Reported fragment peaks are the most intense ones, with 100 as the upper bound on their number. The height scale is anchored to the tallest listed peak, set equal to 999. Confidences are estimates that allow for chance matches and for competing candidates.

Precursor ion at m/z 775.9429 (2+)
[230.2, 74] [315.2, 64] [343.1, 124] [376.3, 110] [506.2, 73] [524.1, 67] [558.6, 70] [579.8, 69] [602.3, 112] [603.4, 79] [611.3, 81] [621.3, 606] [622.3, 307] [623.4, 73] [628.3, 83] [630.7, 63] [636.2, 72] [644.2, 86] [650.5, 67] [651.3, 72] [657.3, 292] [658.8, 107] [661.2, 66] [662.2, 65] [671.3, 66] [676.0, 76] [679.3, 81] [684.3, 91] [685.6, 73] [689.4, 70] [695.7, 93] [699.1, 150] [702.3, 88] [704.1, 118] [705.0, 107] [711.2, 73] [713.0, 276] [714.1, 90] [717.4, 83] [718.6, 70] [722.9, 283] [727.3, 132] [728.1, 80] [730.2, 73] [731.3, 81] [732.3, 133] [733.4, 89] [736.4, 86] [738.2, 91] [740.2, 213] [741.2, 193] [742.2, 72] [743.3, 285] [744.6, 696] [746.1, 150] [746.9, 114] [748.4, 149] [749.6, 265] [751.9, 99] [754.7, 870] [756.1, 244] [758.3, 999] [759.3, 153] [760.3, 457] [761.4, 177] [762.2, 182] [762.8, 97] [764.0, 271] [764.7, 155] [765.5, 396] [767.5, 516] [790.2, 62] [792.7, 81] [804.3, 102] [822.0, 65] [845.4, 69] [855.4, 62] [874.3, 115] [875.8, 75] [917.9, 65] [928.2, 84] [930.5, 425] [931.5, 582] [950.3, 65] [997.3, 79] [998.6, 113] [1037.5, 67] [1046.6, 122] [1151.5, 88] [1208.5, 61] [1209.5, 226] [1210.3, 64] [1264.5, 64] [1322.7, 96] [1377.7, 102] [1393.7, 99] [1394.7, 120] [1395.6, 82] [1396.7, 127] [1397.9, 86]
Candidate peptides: {"(tmt)-IYDSNTGK(ac)LIR": "fairly high, 85%"}
Precursor error: +2.9 ppm
Cleavages seen: 4 of 10
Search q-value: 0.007
Measured neutral mass: 1549.871 Da
Order taken from the database: S4-T6, G7-R11
Annotation: a1 (315.2), b1 (343.1), b2 (506.2), y5-NH3 (611.3), b3 (621.3), b3+i (622.3), y5 (628.3), b5-H2O (804.3), y8 (930.5), y10 (1208.5)

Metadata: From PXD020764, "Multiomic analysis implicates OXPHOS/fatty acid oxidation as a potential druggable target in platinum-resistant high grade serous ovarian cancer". The analysed material came from Homo sapiens. Recorded for this sample: material: cells; health: high grade serous ovarian cancer; extract: acetyl-lysine peptide enrichment (acetylome); multiplexed conditions: cell line pairs (platinum-sensitive and resistant), carboplatin 8 h, 24 h or vehicle, plus bridge channel. The proteins were cleaved with trypsin. Which instrument and fragmentation? Orbitrap Fusion and CID. Fragment tolerance: 0.5 m/z.